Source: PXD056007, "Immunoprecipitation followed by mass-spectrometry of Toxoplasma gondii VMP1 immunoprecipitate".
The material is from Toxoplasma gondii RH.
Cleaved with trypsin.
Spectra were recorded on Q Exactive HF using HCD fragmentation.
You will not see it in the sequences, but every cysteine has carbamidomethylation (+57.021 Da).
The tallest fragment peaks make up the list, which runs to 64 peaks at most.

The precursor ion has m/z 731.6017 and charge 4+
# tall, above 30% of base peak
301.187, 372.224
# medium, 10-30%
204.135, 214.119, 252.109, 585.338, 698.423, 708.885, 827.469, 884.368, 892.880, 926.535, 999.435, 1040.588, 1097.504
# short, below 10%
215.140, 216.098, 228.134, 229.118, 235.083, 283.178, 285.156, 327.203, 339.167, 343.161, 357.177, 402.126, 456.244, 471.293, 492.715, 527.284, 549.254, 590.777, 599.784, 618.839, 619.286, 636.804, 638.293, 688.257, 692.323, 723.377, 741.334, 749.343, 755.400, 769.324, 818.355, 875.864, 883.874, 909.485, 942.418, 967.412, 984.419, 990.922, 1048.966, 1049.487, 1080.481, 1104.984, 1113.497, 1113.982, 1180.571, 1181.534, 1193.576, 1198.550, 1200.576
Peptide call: NHKEEMSQLTGQNS(+27.99)GDVNVEINVAPGK - strong
Elemental formula: C120H195N37O46S
Theoretical neutral mass: 2922.3778 Da
Cleavages seen: 19 of 26
Source protein: Keratin, type I cytoskeletal 9 (KRT9, P35527)
Organism: Homo sapiens
Neutral mass: 2922.378 Da
Order not shown by the fragments: N1-H2, S7-Q8, G11-Q12, S14-D16, G26-K27
Labelled peaks:
204.135	y2
214.119	internal VN
215.140	internal LT
216.098	internal SQ
228.134	internal IN
229.118	internal VE
235.083	b2-NH3
252.109	b2
283.178	y3-H2O
285.156	internal NVA
301.187	y3
327.203	internal INV
339.167	internal EIN-H2O
343.161	internal NVE
357.177	internal EIN
372.224	y4
402.126	internal NS(+27.99)GD
456.244	internal NVEI
471.293	y5
492.715	b8 2+
549.254	b9 2+
585.338	y6
590.777	b10-H2O 2+
599.784	b10 2+
618.839	y12-H2O 2+
619.286	b11-H2O 2+
636.804	y24 4+
638.293	b5
692.323	b12 2+
698.423	y7
741.334	a6
749.343	b13 2+
769.324	b6
827.469	y8
883.874	b16-H2O 2+
884.368	b16-NH3 2+
892.880	b16 2+
926.535	y9
942.418	b17 2+
967.412	b8-NH3
984.419	b8
990.922	b18-NH3 2+
999.435	b18 2+
1040.588	y10
1048.966	b19 2+
1080.481	b9-NH3
1097.504	b9
1104.984	b20-NH3 2+
1113.497	b20 2+
1181.534	b10-NH3
1198.550	b10